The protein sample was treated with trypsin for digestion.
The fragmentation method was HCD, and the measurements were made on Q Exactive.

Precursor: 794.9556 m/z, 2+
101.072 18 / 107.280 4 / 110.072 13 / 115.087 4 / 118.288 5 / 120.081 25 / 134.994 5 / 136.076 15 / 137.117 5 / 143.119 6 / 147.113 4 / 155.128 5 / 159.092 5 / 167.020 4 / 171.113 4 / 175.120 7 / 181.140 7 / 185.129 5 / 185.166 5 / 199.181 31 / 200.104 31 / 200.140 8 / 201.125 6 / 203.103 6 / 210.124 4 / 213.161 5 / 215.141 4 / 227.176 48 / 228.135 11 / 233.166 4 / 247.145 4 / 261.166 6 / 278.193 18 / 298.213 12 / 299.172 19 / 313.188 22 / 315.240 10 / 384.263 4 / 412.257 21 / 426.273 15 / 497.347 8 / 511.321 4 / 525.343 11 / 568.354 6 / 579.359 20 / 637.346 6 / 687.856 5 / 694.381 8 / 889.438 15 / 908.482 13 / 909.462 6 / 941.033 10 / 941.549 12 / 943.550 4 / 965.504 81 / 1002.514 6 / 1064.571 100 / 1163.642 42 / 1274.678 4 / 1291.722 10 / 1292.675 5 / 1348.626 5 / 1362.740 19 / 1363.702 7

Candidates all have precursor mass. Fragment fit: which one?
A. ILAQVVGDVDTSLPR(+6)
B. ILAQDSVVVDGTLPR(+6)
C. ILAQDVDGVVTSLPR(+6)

A, i.e. ILAQVVGDVDTSLPR(+6). Matched b and y ions: 13 for A, 7 for B and 8 for C.

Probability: 99%
Peaks accounted for: y10 1064.571, y9 965.504, b2 227.176, y11 1163.642, a2 199.181, AQ internal 200.104, LAQ internal 313.188, LAQV internal 412.257, y5 579.359, AQV internal 299.172, y13 1362.740, y2 278.193, imm(Q) 101.072, b4 426.273, y8 908.482, b3 298.213, b5 525.343, QV internal 228.135, QV-CO internal 200.140, y6 694.381, a5 497.347, y1 181.140, y2-NH3 261.166, y12-H2O(2+) 637.346, SL internal 201.125, LA internal 185.129, y12-NH3 1274.678